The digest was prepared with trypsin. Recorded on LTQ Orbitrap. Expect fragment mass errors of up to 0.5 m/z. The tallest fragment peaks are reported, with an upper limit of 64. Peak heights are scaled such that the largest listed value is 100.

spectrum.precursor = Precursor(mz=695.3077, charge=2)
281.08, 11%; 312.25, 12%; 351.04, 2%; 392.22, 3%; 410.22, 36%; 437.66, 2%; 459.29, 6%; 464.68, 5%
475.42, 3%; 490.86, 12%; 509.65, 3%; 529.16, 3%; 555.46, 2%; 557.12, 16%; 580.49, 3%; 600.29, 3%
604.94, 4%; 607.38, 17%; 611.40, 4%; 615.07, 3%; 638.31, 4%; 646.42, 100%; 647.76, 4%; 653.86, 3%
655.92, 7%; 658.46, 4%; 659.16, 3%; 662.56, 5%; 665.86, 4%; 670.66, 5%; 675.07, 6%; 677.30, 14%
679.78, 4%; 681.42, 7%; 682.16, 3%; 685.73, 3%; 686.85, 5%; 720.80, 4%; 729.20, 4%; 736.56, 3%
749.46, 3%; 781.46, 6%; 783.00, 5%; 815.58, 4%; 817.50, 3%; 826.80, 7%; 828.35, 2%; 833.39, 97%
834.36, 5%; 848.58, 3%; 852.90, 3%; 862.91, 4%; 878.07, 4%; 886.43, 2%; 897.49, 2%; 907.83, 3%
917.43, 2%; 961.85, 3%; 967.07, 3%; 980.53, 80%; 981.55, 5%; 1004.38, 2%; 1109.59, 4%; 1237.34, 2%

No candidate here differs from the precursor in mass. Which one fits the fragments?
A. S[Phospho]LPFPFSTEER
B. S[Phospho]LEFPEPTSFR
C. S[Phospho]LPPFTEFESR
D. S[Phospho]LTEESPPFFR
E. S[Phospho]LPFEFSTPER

Best fit: B
Matched fragment ions of the b and y series: 4 for A, 13 for B, 5 for C, 4 for D and 6 for E.

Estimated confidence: 0.99
Labelled peaks:
  607.38 y5
  833.39 y7
  980.53 y8
  490.86 y8(2+)
  1109.59 y9
  281.08 b2
  410.22 b3
  557.12 b4
  312.25 b3-H3PO4
  459.29 b4-H3PO4
  529.16 a4
  646.42 precursor-H3PO4(2+)
  834.36 y7+i